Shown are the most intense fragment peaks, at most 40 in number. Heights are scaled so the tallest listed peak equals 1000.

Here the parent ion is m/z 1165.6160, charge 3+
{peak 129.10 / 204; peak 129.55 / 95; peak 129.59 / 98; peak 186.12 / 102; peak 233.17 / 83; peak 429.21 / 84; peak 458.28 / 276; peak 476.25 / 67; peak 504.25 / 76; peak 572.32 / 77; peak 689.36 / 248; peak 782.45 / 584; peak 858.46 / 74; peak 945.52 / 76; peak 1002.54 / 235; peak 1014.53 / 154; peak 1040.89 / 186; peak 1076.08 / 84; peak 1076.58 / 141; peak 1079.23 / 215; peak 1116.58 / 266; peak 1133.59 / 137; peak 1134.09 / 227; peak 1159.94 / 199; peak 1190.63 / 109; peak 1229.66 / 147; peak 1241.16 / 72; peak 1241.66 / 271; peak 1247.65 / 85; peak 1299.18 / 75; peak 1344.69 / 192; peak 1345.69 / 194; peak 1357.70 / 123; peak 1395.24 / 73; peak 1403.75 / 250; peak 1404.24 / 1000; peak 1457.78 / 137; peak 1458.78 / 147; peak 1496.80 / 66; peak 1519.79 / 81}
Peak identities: 186.12 (int. GK) | 233.17 (a2) | 458.28 (y4) | 476.25 (a5) | 504.25 (b5) | 572.32 (y5) | 689.36 (b7) | 782.45 (y7) | 945.52 (y8) | 1002.54 (y9) | 1014.53 (b10) | 1076.08 (b21²⁺) | 1076.58 (b21²⁺ 13C) | 1116.58 (y10) | 1133.59 (b22²⁺) | 1134.09 (b22²⁺ 13C) | 1159.94 (parent-NH3³⁺) | 1229.66 (y11) | 1241.16 (y23²⁺) | 1344.69 (y12) | 1345.69 (y12 13C) | 1395.24 (y26-NH3²⁺) | 1403.75 (y26²⁺) | 1457.78 (y13) | 1458.78 (y27-H2O²⁺)
Proposed peptide: IFN[Deamidated]GAGKPLDGGPEIIAEEKLDINGYPLNPVSR
Chance of being right: 80%
Neutral mass: 3493.826 Da

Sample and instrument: Organisms in this study: Nitratidesulfovibrio vulgaris str. Hildenborough and Methanococcus maripaludis S2. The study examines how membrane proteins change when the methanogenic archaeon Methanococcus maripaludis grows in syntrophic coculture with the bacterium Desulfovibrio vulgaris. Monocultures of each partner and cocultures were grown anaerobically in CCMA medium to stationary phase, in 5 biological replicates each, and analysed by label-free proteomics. Recorded for this sample: treatment: monoculture; material: whole cells; medium: CCMA medium, anaerobic, 37 °C; time: stationary phase. Proteins were digested with trypsin. Which instrument and fragmentation? Orbitrap Exploris 480 and HCD.